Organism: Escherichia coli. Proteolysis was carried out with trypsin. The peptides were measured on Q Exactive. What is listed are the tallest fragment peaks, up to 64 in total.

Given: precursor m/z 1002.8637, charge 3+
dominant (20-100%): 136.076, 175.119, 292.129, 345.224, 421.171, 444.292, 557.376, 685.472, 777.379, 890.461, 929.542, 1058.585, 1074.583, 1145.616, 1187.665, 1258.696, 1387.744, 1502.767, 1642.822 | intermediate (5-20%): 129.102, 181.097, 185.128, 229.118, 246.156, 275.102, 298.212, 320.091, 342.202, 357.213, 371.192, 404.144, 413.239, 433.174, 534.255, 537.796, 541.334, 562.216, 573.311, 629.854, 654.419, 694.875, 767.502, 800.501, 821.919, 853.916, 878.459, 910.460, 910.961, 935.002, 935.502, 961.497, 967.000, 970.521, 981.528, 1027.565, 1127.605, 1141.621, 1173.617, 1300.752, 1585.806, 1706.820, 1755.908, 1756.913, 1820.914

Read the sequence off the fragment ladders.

Precursor (3+) at m/z 1002.8637: neutral mass 3005.569 Da.

Here is the y series, read from the C-terminus and starting from water plus a proton (19.018):
y1 175.119: +156.101 = R
y2 246.156: +71.037 = A
y3 345.224: +99.068 = V
y4 444.292: +99.068 = V
y5 557.376: +113.084 = L/I
y6 685.472: +128.096 = K
y7 800.501: +115.029 = D
y8 929.542: +129.041 = E
y9 1058.585: +129.043 = E
y10 1145.616: +87.031 = S
y11 1258.696: +113.080 = L/I
y12 1387.744: +129.048 = E
y13 1502.767: +115.023 = D
y15 1706.820: +204.053 = possibly G + M(+15.99) (order not shown)
From the last y ion to the intact peptide (MH+): 1299.76 = a gap (residues unknown)

b series read N-terminus first; origin at a proton (1.007):
b2 292.129: +291.122 = possibly Q + Y (order not shown)
b3 421.171: +129.042 = E
b4 534.255: +113.084 = L/I
b6 777.379: +243.124 = possibly D + K, or R + S (order not shown)
b7 890.461: +113.082 = L/I
b9 1074.583: +184.122 = possibly A + L/I (order not shown)
b10 1187.665: +113.082 = L/I
b11 1300.752: +113.087 = L/I

Putting the steps together: [gap 291.122]EL[gap 243.124]L[gap 184.122]LL[gap 204.053]DELSEEDKLVVAR. This is not a full sequence. Leu and Ile weigh the same, so both are written L.

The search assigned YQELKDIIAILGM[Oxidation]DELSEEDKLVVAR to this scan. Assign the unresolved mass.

Gap 291.122 -> YQ (291.122)
Gap 243.124 -> KD (243.122)
Gap 184.122 -> IA (184.121)
Gap 204.053 -> GM[Oxidation] (204.057)
Calculated mass 3005.563 Da; observed 3005.569 Da.

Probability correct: 98%
Interpreted peaks:
  136.076 immonium Y
  175.119 y1
  185.128 internal-IA
  229.118 internal-DI
  246.156 y2
  275.102 b2-NH3
  292.129 b2
  298.212 internal-IIA
  320.091 internal-GM[Oxidation]D
  342.202 internal-DII
  345.224 y3
  357.213 internal-LKD
  371.192 internal-QEL
  404.144 b3-NH3
  413.239 internal-DIIA
  421.171 b3
  433.174 internal-LGM[Oxidation]D
  444.292 y4
  534.255 b4
  537.796 b9^2+
  557.376 y5
  573.311 y10^2+
  629.854 y11^2+
  685.472 y6
  777.379 b6
  800.501 y7
  821.919 y15-CH4SO^2+
  853.916 y15^2+
  878.459 y16-CH4SO^2+
  890.461 b7
  910.460 y16^2+
  910.961 y16^2+ isotope
  929.542 y8
  935.002 y17-CH4SO^2+
  935.502 y17-CH4SO^2+ isotope
  967.000 y17^2+
  981.528 prec-CH4SO^3+
  1058.585 y9
  1074.583 b9
  1127.605 y10-H2O
  1145.616 y10
  1187.665 b10
  1258.696 y11
  1300.752 b11
  1387.744 y12
  1502.767 y13
  1585.806 y14-CH4SO
  1642.822 y15-CH4SO
  1706.820 y15
  1755.908 y16-CH4SO
  1756.913 y16-CH4SO isotope